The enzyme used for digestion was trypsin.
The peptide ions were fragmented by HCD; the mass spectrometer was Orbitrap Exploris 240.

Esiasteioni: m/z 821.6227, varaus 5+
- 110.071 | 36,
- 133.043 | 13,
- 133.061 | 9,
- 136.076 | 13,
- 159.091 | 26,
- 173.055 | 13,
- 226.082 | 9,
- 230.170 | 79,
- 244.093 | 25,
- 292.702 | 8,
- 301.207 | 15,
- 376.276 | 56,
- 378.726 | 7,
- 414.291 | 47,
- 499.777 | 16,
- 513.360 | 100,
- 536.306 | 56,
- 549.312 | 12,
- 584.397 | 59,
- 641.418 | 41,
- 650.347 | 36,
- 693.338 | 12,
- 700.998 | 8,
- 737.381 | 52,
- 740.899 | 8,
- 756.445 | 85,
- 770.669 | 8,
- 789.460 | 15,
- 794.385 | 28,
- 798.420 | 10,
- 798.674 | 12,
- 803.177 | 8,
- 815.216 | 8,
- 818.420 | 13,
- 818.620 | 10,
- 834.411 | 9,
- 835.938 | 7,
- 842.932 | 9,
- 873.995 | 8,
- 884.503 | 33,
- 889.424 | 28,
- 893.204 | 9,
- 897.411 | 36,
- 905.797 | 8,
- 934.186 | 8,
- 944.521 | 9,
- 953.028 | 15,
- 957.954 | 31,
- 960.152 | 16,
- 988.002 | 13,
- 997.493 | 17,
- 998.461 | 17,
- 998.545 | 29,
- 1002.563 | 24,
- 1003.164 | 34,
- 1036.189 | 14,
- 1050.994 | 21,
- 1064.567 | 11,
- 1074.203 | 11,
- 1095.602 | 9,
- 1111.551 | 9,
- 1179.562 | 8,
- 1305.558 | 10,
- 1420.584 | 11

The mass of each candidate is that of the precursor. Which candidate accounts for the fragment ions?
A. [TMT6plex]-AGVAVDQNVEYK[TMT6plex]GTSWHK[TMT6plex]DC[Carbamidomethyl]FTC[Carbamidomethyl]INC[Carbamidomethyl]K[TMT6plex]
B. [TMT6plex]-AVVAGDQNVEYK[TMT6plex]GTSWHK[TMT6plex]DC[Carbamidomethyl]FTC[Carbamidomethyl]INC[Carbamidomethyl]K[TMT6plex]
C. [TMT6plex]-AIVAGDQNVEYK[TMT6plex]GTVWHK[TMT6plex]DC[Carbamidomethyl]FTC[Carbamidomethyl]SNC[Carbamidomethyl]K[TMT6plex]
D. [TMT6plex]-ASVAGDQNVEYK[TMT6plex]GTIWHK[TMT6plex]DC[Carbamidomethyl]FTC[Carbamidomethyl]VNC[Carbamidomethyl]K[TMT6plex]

Answer: C, [TMT6plex]-AIVAGDQNVEYK[TMT6plex]GTVWHK[TMT6plex]DC[Carbamidomethyl]FTC[Carbamidomethyl]SNC[Carbamidomethyl]K[TMT6plex]. Number of matched b and y ions: 4 for A, 4 for B, 30 for C and 4 for D.

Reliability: 0.99
Peaks accounted for:
- y1, 376.28
- y2, 536.31
- y3, 650.35
- y4, 737.38
- y5, 897.41
- y6, 998.46
- y8, 1305.56
- y9, 1420.58
- y10(2+), 889.42
- y11(2+), 957.95
- y12(2+), 1050.99
- y12(3+), 701.00
- y15(2+), 1179.56
- y16(3+), 905.80
- y17(3+), 960.15
- y18(3+), 1003.16
- y19(3+), 1036.19
- y20(3+), 1074.20
- b1, 301.21
- b2, 414.29
- b3, 513.36
- b4, 584.40
- b5, 641.42
- b6, 756.45
- b7, 884.50
- b8, 998.55
- b12(2+), 874.00
- b14(2+), 953.03
- b15(2+), 1002.56
- b16(2+), 1095.60
- b14-17(2+), 944.52
- int(GD), 173.06
- int(DQ), 244.09
- Imm-H, 110.07
- Imm-C(cam), 133.04
- Imm-Y, 136.08
- Imm-W, 159.09
- intact tag, 230.17